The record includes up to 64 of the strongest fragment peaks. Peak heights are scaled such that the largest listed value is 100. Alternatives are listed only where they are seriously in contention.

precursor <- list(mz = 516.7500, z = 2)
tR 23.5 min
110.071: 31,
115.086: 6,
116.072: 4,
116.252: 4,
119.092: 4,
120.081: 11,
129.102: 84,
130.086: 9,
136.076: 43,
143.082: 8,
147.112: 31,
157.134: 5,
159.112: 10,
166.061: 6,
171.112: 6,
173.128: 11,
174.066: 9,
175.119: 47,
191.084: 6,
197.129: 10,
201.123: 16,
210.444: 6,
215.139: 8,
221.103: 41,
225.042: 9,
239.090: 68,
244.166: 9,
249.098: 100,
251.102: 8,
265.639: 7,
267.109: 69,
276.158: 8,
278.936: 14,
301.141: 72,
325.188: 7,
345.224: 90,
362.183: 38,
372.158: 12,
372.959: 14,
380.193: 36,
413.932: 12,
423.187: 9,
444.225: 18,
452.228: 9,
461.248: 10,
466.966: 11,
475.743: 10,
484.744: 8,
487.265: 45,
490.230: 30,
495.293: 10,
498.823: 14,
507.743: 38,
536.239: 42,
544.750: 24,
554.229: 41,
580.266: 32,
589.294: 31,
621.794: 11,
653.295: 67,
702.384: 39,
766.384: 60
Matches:
1. EHLVMM(ox)EK (confidence 70%)
2. EHLVM(ox)MEK (confidence 20%)
These differ only in where the modification sits.
Species: Homo sapiens
Precursor neutral mass: 1031.485 Da
Fragment ions under the best match:
110.071 immonium H
129.102 y1-H2O
130.086 y1-NH3
147.112 y1
249.098 b2-H2O
267.109 b2
276.158 y2
362.183 b3-H2O
380.193 b3
423.187 y3
452.228 y7^2+
461.248 b4-H2O
484.744 precursor-CH4SO^2+
490.230 y4-CH4SO
507.743 precursor-H2O^2+
554.229 y4
653.295 y5
702.384 y6-CH4SO
766.384 y6

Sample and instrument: Sample organism: Homo sapiens. The sample was digested using trypsin. Fragmented by HCD.